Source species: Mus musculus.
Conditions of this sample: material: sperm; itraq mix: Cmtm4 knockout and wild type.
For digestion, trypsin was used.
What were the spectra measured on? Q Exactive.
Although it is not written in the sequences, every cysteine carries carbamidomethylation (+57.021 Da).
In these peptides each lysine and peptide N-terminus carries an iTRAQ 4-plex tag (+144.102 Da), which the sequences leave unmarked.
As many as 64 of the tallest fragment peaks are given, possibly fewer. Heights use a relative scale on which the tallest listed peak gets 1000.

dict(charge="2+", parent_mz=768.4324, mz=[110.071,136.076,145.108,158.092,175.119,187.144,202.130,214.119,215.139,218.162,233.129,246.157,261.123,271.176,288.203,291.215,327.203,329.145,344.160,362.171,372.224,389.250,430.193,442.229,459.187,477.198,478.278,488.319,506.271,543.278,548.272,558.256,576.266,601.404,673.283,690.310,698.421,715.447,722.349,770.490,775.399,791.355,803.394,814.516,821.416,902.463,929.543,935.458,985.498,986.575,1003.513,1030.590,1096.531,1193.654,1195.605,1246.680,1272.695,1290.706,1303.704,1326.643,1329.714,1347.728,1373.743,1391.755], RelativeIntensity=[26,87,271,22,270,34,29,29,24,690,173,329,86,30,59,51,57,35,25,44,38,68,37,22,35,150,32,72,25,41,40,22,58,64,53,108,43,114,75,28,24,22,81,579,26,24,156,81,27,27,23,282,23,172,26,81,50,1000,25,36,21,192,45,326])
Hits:
1. TPYTDVNIVTIR [0.99]
Modifications: only the fixed ones; Precursor mass error: +1.7 ppm; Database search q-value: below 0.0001; Protein: Isocitrate dehydrogenase [NAD] subunit alpha, mitochondrial (Idh3a, Q9D6R2); Residues: 135-146; Taxon: Mus musculus; Precursor neutral mass: 1534.850 Da
Interpreted peaks: immonium Y 136.08, whole tag 145.11, y1-NH3 158.09, y1 175.12, internal-TI-CO 187.14, internal-VN 214.12, internal-TI 215.14, a1 218.16, internal-PY-CO 233.13, b1 246.16, internal-PY 261.12, y2-NH3 271.18, y2 288.20, internal-VNI 327.20, internal-DVN 329.15, internal-PYT-H2O 344.16, internal-PYT 362.17, y3-NH3 372.22, y3 389.25, internal-TDVN 430.19, internal-DVNI 442.23, internal-PYTD 477.20, a3 478.28, y4 488.32, b3 506.27, internal-PYTDV 576.27, y5 601.40, internal-PYTDVN 690.31, y6-NH3 698.42, y6 715.45, b5 722.35, y7 814.52, b6 821.42, y8 929.54, b7 935.46, y9 1030.59, y10 1193.65, y11-H2O 1272.70, y11 1290.71